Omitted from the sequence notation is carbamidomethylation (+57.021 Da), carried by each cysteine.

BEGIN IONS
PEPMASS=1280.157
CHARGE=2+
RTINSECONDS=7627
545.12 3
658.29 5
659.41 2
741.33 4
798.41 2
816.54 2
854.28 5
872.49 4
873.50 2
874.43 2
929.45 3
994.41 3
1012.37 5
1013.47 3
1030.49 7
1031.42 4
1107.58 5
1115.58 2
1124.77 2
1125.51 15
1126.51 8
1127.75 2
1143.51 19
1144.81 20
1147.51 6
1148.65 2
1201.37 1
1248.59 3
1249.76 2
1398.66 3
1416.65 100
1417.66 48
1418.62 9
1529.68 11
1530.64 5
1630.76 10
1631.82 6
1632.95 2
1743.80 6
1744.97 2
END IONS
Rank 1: SAIPMGCVLTLPATGSESNAGAVISR
Posterior probability: 0.90
Modified residues: only the fixed ones
Chemical formula: C107H183N31O37S2
Matched intensity: 85%
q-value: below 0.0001
Source protein: NADPH-dependent aldehyde reductase YqhD (yqhD, Q46856)
Residues: 129-154
Residues whose order the peaks leave open: S1-I3, P4-V8, P12-A13, G15-E17, S18-R26
Peaks accounted for:
| m/z | ion |
|---|---|
| 874.43 | y9+ |
| 1147.51 | y12+ |
| 1248.59 | y13+ |
| 1416.65 | y15+ |
| 1529.68 | y16+ |
| 1630.76 | y17+ |
| 1743.80 | y18+ |
| 872.49 | y18++ |
| 1144.81 | y23++ |
| 929.45 | b9+ |
| 1030.49 | b10+ |
| 1143.51 | b11+ |
| 1398.66 | y15-H2O+ |
| 1012.37 | b10-H2O+ |
| 1125.51 | b11-H2O+ |
| 1115.58 | a11+ |
| 1031.42 | b10+ iso1 |
| 1126.51 | b11-H2O+ iso1 |
| 1148.65 | y12+ iso1 |
| 1249.76 | y13+ iso1 |
| 1417.66 | y15+ iso1 |
| 1530.64 | y16+ iso1 |
| 1631.82 | y17+ iso1 |
| 1744.97 | y18+ iso1 |

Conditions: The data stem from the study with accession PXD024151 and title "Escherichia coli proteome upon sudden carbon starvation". This one is from Escherichia coli. Sample conditions: material: cells. The proteins underwent trypsin digestion. Instrument: LTQ Orbitrap Elite (fragmentation by CID). Fragments were measured at unit resolution, so match them within 0.5 m/z.